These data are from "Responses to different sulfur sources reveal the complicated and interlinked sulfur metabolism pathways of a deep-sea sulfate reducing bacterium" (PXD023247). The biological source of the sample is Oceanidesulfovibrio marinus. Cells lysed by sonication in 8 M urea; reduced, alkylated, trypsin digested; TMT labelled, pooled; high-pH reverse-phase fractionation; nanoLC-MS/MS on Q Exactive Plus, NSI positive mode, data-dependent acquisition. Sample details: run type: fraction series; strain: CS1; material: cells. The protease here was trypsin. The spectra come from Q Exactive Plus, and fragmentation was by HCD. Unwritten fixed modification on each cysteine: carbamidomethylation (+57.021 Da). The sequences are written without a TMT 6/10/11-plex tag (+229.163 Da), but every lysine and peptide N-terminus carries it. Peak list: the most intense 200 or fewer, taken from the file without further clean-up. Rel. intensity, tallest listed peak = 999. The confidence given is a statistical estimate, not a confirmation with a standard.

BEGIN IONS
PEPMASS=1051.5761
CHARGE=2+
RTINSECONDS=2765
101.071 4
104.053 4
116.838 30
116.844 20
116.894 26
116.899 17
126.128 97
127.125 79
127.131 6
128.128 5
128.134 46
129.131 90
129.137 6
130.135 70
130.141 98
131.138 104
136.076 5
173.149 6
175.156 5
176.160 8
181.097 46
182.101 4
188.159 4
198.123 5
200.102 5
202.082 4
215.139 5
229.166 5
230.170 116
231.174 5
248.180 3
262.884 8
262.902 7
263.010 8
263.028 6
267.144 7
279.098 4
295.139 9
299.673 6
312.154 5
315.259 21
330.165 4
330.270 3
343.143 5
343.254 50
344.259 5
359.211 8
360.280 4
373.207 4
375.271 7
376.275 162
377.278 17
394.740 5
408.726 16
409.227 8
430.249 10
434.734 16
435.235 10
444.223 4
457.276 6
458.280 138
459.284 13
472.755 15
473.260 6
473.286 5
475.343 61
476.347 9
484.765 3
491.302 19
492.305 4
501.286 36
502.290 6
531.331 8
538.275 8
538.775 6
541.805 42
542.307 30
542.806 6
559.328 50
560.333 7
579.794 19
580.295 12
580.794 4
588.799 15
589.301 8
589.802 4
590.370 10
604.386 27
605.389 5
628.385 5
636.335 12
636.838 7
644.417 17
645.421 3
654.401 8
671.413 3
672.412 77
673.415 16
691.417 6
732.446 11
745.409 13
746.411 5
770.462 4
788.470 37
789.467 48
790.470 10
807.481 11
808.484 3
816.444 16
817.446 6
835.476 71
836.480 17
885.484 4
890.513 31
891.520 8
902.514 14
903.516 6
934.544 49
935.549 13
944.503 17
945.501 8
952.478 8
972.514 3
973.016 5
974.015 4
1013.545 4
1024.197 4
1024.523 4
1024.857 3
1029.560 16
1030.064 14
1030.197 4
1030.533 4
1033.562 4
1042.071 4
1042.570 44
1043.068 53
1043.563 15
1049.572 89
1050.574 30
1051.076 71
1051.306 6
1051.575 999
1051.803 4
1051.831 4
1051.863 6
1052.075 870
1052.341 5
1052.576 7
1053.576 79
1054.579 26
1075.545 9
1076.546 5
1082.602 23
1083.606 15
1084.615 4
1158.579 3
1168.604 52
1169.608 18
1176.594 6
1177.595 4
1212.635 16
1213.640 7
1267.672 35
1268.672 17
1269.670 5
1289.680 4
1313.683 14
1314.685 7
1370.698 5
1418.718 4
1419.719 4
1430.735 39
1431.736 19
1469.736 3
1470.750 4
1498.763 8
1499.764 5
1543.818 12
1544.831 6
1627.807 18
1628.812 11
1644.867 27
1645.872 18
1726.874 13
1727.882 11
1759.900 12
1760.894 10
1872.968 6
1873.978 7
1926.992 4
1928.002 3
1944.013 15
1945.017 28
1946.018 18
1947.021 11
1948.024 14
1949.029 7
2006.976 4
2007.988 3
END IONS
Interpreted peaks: y1 at 376.275, y2 at 475.343, y3 at 604.386, y4 at 732.446, y5 at 789.467, y6 at 890.513, y7 at 1053.576, y8 at 1168.604, y9 at 1267.672, y10 at 1430.735, y11 at 1543.818, y12 at 1644.867, y13 at 1759.900, b1 at 343.254, b2 at 458.280, b3 at 559.328, b4 at 672.412, b5 at 835.476, b6 at 934.544, b7 at 1049.572, b8 at 1212.635, b9 at 1313.683, b10 at 1370.698, b11 at 1498.763, b12 at 1627.807, b13 at 1726.874, b4-H2O at 654.401, a1 at 315.259, a3 at 531.331, a4 at 644.417, a5 at 807.481, precursor-H2O 2+ at 1042.570, precursor 2+ at 1051.575, internal-TL at 215.139, internal-DY at 279.098, internal-DTL-H2O at 312.154, internal-DTL at 330.165, imm. Q at 101.071, imm. Y at 136.076, whole tag at 230.170, reporter at 126.128, reporter at 127.125, reporter at 127.131, reporter at 128.128, reporter at 128.134, reporter at 129.131, reporter at 129.137, reporter at 130.135, reporter at 130.141, reporter at 131.138, whole tag M+1 at 231.174, b1 M+1 at 344.259, y1 M+1 at 377.278, b2 M+1 at 459.284, y2 M+1 at 476.347, b3 M+1 at 560.333, y3 M+1 at 605.389, a4 M+1 at 645.421, b4 M+1 at 673.415, y5 M+1 at 790.470, a5 M+1 at 808.484, b5 M+1 at 836.480, y6 M+1 at 891.520, b6 M+1 at 935.549, precursor-H2O 2+ M+1 at 1043.068, precursor-H2O 2+ M+2 at 1043.563, b7 M+1 at 1050.574, y7 M+1 at 1054.579, y8 M+1 at 1169.608, b8 M+1 at 1213.640, y9 M+1 at 1268.672, y9 M+2 at 1269.670, b9 M+1 at 1314.685, y10 M+1 at 1431.736, b11 M+1 at 1499.764, y11 M+1 at 1544.831, b12 M+1 at 1628.812, y12 M+1 at 1645.872, b13 M+1 at 1727.882, y13 M+1 at 1760.894
Rank 1: LDTLYVDYTGQEVK
Assignment confidence: 99%
Mods: only the fixed ones
Formula: C90[13C]8H154N18[15N]2O30
Share of listed intensity explained: 63%
Cleavages seen: 13 of 13
Precursor neutral mass: 2101.138 Da
Residues whose order the peaks leave open: none